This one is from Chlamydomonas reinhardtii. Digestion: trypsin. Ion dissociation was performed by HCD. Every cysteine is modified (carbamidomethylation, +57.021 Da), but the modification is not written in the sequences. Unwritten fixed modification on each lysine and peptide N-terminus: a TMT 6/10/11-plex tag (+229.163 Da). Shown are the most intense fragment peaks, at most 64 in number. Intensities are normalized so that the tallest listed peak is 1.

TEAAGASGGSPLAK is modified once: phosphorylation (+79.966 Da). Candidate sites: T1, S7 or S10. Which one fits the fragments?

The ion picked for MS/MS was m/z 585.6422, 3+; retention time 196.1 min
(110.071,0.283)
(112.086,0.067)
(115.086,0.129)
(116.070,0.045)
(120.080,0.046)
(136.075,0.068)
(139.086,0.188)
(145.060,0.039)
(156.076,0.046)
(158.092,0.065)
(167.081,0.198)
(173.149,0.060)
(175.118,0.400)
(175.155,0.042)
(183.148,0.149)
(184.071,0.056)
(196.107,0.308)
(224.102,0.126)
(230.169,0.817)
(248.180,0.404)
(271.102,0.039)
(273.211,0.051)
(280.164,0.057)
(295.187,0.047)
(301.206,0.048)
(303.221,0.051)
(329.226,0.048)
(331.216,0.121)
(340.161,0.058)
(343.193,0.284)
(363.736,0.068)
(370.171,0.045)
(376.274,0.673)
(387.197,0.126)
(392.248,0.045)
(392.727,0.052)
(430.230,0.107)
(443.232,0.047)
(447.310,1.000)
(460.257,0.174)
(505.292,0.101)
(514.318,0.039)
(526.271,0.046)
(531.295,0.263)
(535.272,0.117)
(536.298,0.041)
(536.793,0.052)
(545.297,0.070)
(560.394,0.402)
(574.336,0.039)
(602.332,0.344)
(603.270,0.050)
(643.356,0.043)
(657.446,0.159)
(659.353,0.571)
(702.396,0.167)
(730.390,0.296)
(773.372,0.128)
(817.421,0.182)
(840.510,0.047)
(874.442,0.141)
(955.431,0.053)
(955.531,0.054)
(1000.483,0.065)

With the modification at S10, the peptide reads TEAAGASGGS(ph)PLAK. S10 fits b7 at 817.421 and b8 at 874.442; the alternative, S7, fails to. Localization to S10 is in line with b4 at 602.332, b5 at 659.353 and b6 at 730.390; localization to T1 is not.

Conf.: 99%
What each peak is:
* 376.27 = y1
* 447.31 = y2
* 560.39 = y3
* 657.45 = y4
* 329.23 = y4++
* 331.22 = b1
* 460.26 = b2
* 531.30 = b3
* 602.33 = b4
* 659.35 = b5
* 730.39 = b6
* 817.42 = b7
* 874.44 = b8
* 363.74 = y5-H3PO4++
* 392.25 = y6-H3PO4++
* 840.51 = y7-H3PO4
* 1000.48 = b10-H3PO4
* 303.22 = a1
* 574.34 = a4
* 702.40 = a6
* 145.06 = internal SG
* 230.17 = cleaved tag